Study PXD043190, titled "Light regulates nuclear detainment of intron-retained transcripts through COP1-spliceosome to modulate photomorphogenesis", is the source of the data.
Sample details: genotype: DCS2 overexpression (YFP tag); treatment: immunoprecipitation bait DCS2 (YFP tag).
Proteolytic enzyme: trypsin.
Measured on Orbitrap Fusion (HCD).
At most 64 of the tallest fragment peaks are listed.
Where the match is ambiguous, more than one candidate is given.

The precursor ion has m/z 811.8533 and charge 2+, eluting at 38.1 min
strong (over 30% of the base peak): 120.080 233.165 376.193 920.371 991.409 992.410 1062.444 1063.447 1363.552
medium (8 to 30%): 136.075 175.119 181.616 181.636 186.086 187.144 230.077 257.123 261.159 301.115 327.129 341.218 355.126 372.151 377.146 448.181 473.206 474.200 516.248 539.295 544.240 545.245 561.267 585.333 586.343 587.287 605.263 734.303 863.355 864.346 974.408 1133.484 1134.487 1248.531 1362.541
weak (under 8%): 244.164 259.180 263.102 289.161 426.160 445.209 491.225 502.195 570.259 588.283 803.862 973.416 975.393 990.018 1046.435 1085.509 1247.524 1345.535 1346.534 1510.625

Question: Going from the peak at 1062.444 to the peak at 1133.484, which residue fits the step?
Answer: Taking the difference yields 71.040, in agreement with alanine (A), residue mass 71.037.

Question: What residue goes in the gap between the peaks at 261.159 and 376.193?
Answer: Between the peaks lies a gap of 115.034, matching aspartate (D), for which the residue mass is 115.027.

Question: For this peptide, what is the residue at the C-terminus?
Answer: That is arginine (R).

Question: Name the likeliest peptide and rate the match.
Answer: {"LFDNAAAGEENDSNR": 0.99}

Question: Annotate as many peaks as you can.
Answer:
mz,ion
992.410,y9 isotope
1063.447,y10 isotope
920.371,y8
991.409,y9
1062.444,y10
376.193,b3
233.165,a2
120.080,imm. F
301.115,internal DNA
734.303,y6
261.159,b2
561.267,b5
1133.484,y11
1362.541,y13
230.077,internal DN
448.181,internal FDNA
544.240,b5-NH3
605.263,y5
175.119,y1
372.151,internal DNAA
474.200,y4-NH3
377.146,internal FDN
257.123,internal NAA
473.206,b4-NH3
863.355,y7
186.086,internal NA
1247.524,b12
1346.534,y13-NH3 isotope
491.225,y4
1345.535,y13-NH3
263.102,internal FD
973.416,y9-H2O
289.161,y2

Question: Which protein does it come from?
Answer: Cysteine-rich receptor-like protein kinase 25 (CRK25, Q9M0X5), residues 67 to 81 (not unique: other genes encoding it, 3).

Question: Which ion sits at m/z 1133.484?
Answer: m/z 1133.484 represents y11, namely the last 11 residues (AAAGEENDSNR), charge 1+.

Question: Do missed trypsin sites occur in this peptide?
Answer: No.

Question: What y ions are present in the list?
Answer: y1, y2, y4, y5, y6, y7, y8, y9, y10, y11 and y13.